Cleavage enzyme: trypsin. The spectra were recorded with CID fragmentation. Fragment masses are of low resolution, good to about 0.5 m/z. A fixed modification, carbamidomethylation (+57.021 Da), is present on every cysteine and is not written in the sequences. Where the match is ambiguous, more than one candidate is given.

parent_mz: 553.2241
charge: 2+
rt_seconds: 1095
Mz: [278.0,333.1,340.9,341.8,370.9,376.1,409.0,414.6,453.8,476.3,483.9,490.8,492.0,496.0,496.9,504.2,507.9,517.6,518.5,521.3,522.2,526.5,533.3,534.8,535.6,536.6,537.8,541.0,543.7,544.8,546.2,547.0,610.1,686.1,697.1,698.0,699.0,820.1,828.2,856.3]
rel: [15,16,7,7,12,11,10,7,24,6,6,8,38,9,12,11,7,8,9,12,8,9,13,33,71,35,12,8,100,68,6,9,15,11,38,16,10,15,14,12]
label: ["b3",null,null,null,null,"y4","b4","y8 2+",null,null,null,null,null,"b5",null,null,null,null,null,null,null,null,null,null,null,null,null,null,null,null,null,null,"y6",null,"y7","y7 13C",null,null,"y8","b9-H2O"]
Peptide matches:
1) GGYMSSM[Oxidation]GSGR, 90%
Modifications: oxidation on M7
Precursor error: +0.7 ppm
Cleavages seen: 4 of 10
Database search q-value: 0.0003
Precursor neutral mass: 1104.434 Da